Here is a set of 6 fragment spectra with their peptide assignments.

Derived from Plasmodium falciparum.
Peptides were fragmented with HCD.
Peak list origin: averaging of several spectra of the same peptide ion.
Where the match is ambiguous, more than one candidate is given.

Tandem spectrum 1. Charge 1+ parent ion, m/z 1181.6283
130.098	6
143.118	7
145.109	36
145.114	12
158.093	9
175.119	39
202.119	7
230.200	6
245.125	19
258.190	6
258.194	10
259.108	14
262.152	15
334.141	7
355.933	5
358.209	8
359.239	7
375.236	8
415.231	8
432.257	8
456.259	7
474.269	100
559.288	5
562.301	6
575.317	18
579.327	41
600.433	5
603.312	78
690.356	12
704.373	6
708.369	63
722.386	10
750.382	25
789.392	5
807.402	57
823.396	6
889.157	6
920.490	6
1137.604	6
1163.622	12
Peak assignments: 145.11 tag ion; 175.12 y1; 230.20 a1; 258.19 b1; 262.15 y2; 334.14 int. EFG; 359.24 b2; 375.24 y3; 415.23 y4-17; 432.26 y4; 474.27 b3; 562.30 y5-17; 575.32 a4; 579.33 y5; 603.31 b4; 690.36 y6-18; 708.37 y6; 722.39 a5; 750.38 b5; 789.39 b6-18; 807.40 b6; 823.40 y7; 920.49 b7; 1163.62 prec-18
Shortlist:
- [iTRAQ4plex]-LTDEFGISR | 0.99
Molecular formula: C49[13C]3H84N13[15N]O17; Matched intensity: 82%; Bonds covered: 8 of 8

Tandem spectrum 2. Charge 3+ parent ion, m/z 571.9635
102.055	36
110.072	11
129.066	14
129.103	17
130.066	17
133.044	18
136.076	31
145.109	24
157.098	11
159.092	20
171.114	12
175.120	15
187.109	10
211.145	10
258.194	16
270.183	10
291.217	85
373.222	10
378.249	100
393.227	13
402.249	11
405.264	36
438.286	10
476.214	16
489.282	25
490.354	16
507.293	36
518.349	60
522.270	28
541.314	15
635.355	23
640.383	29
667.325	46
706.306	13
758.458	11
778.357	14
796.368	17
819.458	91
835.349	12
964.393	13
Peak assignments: 102.06 imm(E); 133.04 imm(C(cam)); 145.11 tag ion; 159.09 imm(W); 258.19 b1; 291.22 y1; 378.25 y2; 405.26 b2; 489.28 y3-18; 490.35 a3; 507.29 y3; 518.35 b3; 667.33 y4; 778.36 y5-18; 796.37 y5; 819.46 b5
Shortlist:
- [iTRAQ4plex]-LFLWDVEC[Carbamidomethyl]ESK[iTRAQ4plex] | 0.99
Molecular formula: C73[13C]6H120N16[15N]2O22S; Matched intensity: 64%; Bonds covered: 9 of 10

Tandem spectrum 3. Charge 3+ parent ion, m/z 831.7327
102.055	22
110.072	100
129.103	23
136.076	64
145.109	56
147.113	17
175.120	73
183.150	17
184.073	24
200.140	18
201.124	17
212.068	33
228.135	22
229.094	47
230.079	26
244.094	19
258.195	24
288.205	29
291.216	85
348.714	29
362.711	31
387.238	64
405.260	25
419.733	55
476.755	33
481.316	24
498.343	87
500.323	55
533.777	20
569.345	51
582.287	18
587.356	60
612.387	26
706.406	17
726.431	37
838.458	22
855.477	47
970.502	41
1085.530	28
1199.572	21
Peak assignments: 102.06 imm(E); 110.07 imm(H); 145.11 tag ion; 175.12 y1; 201.12 int. IS; 229.09 int. NN; 230.08 int. ND; 244.09 int. EN; 258.20 b1; 288.21 y2; 362.71 b5^2+; 387.24 b2; 419.73 b6^2+; 476.76 b7^2+; 481.32 y4-17; 498.34 y4; 500.32 b3; 533.78 b8^2+; 569.35 b4-18; 582.29 b9-17^2+; 587.36 b4; 612.39 y5; 706.41 b5-18; 726.43 y6; 838.46 b6; 855.48 y7; 970.50 y8; 1085.53 y9; 1199.57 y10
Shortlist:
- [iTRAQ4plex]-LEISHNNNNNNDDENNPLLR | 0.99
Molecular formula: C98[13C]3H161N34[15N]O39; Matched intensity: 76%; Bonds covered: 17 of 19

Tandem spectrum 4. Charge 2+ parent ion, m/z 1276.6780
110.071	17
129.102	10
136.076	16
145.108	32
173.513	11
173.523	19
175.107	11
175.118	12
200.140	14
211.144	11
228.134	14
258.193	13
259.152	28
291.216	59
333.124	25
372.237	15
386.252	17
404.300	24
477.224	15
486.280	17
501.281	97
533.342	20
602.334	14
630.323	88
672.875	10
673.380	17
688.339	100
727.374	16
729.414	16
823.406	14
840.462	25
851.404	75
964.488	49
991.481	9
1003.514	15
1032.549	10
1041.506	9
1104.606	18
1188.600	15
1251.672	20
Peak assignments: 136.08 imm(Y); 145.11 tag ion; 200.14 int. NL-28; 211.14 int. PL; 228.13 int. NL; 258.19 b1; 291.22 y1; 386.25 b2; 404.30 y2; 501.28 b3; 533.34 y3; 602.33 a4; 630.32 b4; 727.37 b5; 840.46 b6; 1003.51 b7; 1104.61 y8; 1188.60 b9; 1251.67 y9
Shortlist:
- [iTRAQ4plex]-LQDEPLYNAIFSQNLEEIK[iTRAQ4plex] | 0.99
Molecular formula: C110[13C]6H182N26[15N]2O36; Matched intensity: 52%; Bonds covered: 13 of 18

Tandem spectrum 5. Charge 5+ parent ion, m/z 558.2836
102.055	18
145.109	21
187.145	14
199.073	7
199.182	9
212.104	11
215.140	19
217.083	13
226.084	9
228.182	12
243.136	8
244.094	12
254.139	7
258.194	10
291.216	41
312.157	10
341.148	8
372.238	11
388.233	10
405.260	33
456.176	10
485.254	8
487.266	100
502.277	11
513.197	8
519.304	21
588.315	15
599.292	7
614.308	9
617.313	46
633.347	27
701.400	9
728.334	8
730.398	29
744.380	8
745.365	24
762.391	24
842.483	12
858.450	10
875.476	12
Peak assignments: 102.06 imm(E); 145.11 tag ion; 187.15 int. LT-28; 199.07 int. TD-18; 212.10 int. PN; 215.14 int. LT; 217.08 int. TD; 243.14 int. EL; 244.09 int. DQ; 258.19 b1; 291.22 y1; 341.15 int. PNE; 372.24 b2; 388.23 y2-17; 405.26 y2; 456.18 int. PNED; 487.27 b3; 502.28 y3-17; 519.30 y3; 633.35 y4; 744.38 y5-18; 745.37 y5-17; 762.39 y5; 842.48 b6; 858.45 y6-17; 875.48 y6
Shortlist:
- [iTRAQ4plex]-INDELLTDQGPNEDTLLENNNK[iTRAQ4plex] | 0.90
Molecular formula: C111[13C]6H191N31[15N]2O45; Matched intensity: 73%; Bonds covered: 10 of 21

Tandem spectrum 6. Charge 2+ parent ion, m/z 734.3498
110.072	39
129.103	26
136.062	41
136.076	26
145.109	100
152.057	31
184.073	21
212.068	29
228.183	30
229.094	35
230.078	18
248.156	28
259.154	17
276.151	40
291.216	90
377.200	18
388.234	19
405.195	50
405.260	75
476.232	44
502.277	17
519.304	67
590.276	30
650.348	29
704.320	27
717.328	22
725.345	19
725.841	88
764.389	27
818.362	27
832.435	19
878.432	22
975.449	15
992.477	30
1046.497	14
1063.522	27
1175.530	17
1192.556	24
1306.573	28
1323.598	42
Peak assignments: 145.11 tag ion; 229.09 int. NN; 248.16 a1; 276.15 b1; 291.22 y1; 377.20 a2; 388.23 y2-17; 405.20 b2; 405.26 y2; 476.23 b3; 502.28 y3-17; 519.30 y3; 590.28 b4; 650.35 y4; 704.32 b5; 725.35 prec-18^2+; 725.84 prec-17^2+; 764.39 y5; 818.36 b6; 878.43 y6; 975.45 y7-17; 992.48 y7; 1063.52 y8; 1175.53 y9-17; 1192.56 y9
Shortlist:
- [iTRAQ4plex]-MEANNNMNNK[iTRAQ4plex] | 0.99
Molecular formula: C52[13C]6H98N18[15N]2O20S2; Matched intensity: 71%; Bonds covered: 9 of 9